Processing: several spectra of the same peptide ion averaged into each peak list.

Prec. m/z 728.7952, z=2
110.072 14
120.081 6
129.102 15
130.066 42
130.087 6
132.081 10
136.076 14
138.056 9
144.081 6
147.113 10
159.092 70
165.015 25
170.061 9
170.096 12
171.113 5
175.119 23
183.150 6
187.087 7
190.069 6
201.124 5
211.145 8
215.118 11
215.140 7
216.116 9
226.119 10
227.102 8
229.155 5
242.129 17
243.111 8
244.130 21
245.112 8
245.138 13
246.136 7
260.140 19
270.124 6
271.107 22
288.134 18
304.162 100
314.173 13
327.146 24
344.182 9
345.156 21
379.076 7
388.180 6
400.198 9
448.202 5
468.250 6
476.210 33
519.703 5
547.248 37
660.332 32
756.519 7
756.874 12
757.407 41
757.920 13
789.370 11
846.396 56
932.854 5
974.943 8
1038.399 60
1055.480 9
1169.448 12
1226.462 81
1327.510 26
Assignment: WTGMC(diox)GELAGDER (confidence 0.75) / WTGM(diox)CGELAGDER (confidence 0.25)
Taxon: Escherichia coli
Fragment matches (first sequence):
159.092: imm. W
175.119: y1
260.140: a2
270.124: b2-18
288.134: b2
304.162: y2
314.173: int ELA
327.146: b3-18
345.156: b3
547.248: y5
660.332: y6
789.370: y7
846.396: y8
1038.399: b10
1169.448: y11

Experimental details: The sample comes from Escherichia coli. The data were collected using HCD fragmentation.